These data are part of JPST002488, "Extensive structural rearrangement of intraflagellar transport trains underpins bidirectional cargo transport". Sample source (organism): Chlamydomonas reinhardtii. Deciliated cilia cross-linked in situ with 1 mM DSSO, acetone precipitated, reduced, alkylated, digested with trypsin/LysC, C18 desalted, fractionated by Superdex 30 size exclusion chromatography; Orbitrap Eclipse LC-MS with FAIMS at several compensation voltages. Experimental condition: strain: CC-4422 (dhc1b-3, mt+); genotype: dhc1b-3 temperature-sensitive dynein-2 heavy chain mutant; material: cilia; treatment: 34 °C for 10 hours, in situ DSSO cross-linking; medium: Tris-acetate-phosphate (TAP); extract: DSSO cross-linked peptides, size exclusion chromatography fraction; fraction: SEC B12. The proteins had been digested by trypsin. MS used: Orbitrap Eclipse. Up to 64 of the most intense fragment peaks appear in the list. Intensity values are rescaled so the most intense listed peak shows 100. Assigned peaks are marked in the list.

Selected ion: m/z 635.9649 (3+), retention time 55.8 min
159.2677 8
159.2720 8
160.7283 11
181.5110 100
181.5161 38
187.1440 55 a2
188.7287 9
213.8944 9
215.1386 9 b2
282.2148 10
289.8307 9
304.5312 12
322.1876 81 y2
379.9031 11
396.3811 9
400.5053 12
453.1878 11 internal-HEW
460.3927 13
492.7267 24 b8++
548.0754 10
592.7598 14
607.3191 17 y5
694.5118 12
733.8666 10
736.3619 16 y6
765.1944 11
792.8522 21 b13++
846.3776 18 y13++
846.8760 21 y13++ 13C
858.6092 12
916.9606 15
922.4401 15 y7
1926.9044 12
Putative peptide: TLDKMEHEWEGLDFR
Posterior probability: 90%
Mods: none
Calculated monoisotopic mass: 1904.8727 Da
Precursor mass error: +0.1 ppm
Cleavages seen: 5 of 14
Species: Chlamydomonas reinhardtii
Neutral mass: 1904.873 Da